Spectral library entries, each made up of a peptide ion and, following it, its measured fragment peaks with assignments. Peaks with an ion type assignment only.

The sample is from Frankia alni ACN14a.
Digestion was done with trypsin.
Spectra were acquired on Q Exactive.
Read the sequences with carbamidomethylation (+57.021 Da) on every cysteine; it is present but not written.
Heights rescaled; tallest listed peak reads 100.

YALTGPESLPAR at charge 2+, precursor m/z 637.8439
127.087 7 GP-CO internal
136.076 47 Y immonium
141.102 8 PA-CO internal
155.081 6 GP internal
157.133 6 AL-CO internal
158.093 3 y1-NH3
159.076 4 TG internal
169.097 14 PA internal
173.128 9 SL-CO internal
175.119 23 y1
185.128 5 AL internal
187.144 16 LT-CO internal
197.127 8 LT-H2O internal
201.124 5 SL internal
207.113 51 a2
215.139 17 LT internal
227.102 6 PE internal
235.108 100 b2
256.131 4 TGP internal
268.166 5 ALT-H2O internal
284.124 7 GPE internal
286.176 3 ALT internal
326.183 10 y3-NH3
343.209 30 y3
348.193 12 b3
385.214 30 y7(2+)
413.726 8 y8(2+)
431.229 5 b4-H2O
449.239 6 b4
456.298 9 y4
464.248 4 y9(2+)
511.783 4 y10-H2O(2+)
543.326 28 y5
547.302 3 y11-H2O(2+)
628.834 4 parent-H2O(2+)
672.370 7 y6
769.420 61 y7
808.430 4 y8-H2O
826.442 95 y8
909.485 3 y9-H2O
927.490 83 y9
1040.578 22 y10
1111.611 6 y11
Probability: 0.99

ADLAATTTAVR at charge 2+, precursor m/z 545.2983
86.097 100 L/I immonium
88.040 5 D immonium
112.087 5 R-NH3 immonium
115.087 7 AA-CO internal
143.082 4 AA internal
143.118 12 AV-CO internal
157.109 2 y1-H2O
157.134 13 LA-CO internal
158.092 6 y1-NH3
159.077 8 a2
171.112 5 AV internal
173.093 5 AT internal
175.119 51 y1
185.129 15 LA internal
187.071 15 b2
201.123 8 DL-CO internal
229.119 6 DL internal
256.165 5 LAA internal
272.162 2 a3
282.145 2 b3-H2O
300.156 40 b3
343.199 5 a4
345.225 6 y3
353.181 5 b4-H2O
371.192 13 b4
386.717 2 y8-H2O(2+)
446.271 10 y4
547.320 20 y5
648.369 46 y6
701.393 9 y7-H2O
719.405 72 y7
772.435 5 y8-H2O
790.444 55 y8
903.527 7 y9
Probability: 0.99

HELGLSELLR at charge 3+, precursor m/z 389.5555
84.045 8 E-H2O immonium
86.097 100 L/I immonium
102.055 23 E immonium
110.072 65 H immonium
112.087 2 R-NH3 immonium
143.118 6 LG-CO internal
158.093 5 y1-NH3
171.113 1 LG internal
175.119 54 y1
189.087 19 SE-CO internal
199.072 7 SE-H2O internal
199.180 4 LL-CO internal
201.147 4 y3(2+)
215.139 6 EL-CO internal
217.082 17 SE internal
225.124 1 EL-H2O internal
227.175 2 LL internal
239.114 14 a2
243.134 3 EL internal
249.098 6 b2-H2O
267.109 30 b2
271.177 10 y2-NH3
288.203 40 y2
300.183 2 y5-H2O(2+)
312.156 1 LSE-H2O internal
330.166 3 LSE internal
362.183 13 b3-H2O
374.686 1 b7-H2O(2+)
380.193 8 b3
383.885 2 parent-NH3(3+)
384.260 2 y3-NH3
401.287 75 y3
409.218 3 a4
419.205 8 b4-H2O
437.214 57 b4
512.320 12 y4-H2O
522.304 15 a5
530.330 35 y4
550.299 22 b5
599.351 8 y5-H2O
617.362 42 y5
619.318 9 b6-H2O
637.327 3 b6
766.367 4 b7
Probability: 0.99

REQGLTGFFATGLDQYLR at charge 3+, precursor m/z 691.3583
175.119 40 y1
288.204 8 y2
334.179 6 b6-H2O(2+)
362.691 7 b7-H2O(2+)
471.229 10 b4
556.319 5 a5
562.294 9 y4-NH3
579.326 40 y4
583.301 5 y10-H2O(2+)
584.319 12 b5
677.327 5 y5-NH3
685.363 13 b6
694.353 54 y5
742.386 72 b7
807.437 26 y6
861.459 29 a8
864.459 79 y7
889.454 100 b8
965.505 64 y8
1018.533 18 y9-H2O
1036.533 63 parent(2+)
1079.558 12 a10
1107.560 18 b10
1165.600 9 y10-H2O
1183.614 10 y10
1265.641 10 b12
Probability: 0.99

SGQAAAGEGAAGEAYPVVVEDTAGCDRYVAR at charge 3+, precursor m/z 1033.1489
230.113 2 TAG internal
257.125 3 GQA internal
258.108 4 AGE internal
271.140 4 QAA internal
273.119 31 b3
316.161 2 a4
326.146 10 b4-H2O
327.131 2 b4-NH3
329.145 2 AAGE internal
344.156 24 b4
387.197 2 a5
397.181 12 b5-H2O
398.167 10 b5-NH3
415.193 22 b5
468.220 15 b6-H2O
469.210 7 b6-NH3
486.229 15 b6
525.239 6 b7-H2O
526.228 4 b7-NH3
543.253 5 b7
584.782 8 y10(2+)
639.330 4 PVVVED internal
642.291 4 y11(2+)
654.284 8 b8-H2O
655.275 4 b8-NH3
664.390 19 y5
672.294 7 b8
706.815 4 y12(2+)
729.322 4 b9
756.348 6 y13(2+)
782.341 7 b10-H2O
800.358 5 b10
853.378 4 b11-H2O
871.391 6 b11
903.944 29 y16(2+)
985.478 14 y17(2+)
1020.993 27 y18(2+)
1027.153 2 parent-H2O(3+)
1027.496 4 parent-H2O(3+) iso1
1085.516 8 y19(2+)
1086.017 14 y19(2+) iso1
1114.030 66 y20(2+)
1149.551 62 y21(2+)
1168.554 20 y10
1185.071 21 y22(2+)
1205.065 5 y23-NH3(2+)
1213.579 88 y23(2+)
1269.081 5 y24-H2O(2+)
1278.099 19 y24(2+)
1283.586 4 y11
1297.615 6 y25-H2O(2+)
1306.603 100 y25(2+)
1333.123 5 y26-H2O(2+)
1342.125 66 y26(2+)
1368.637 2 y27-H2O(2+)
1377.641 31 y27(2+)
1494.666 3 y13-NH3
1789.847 7 y16-NH3
Probability: 0.99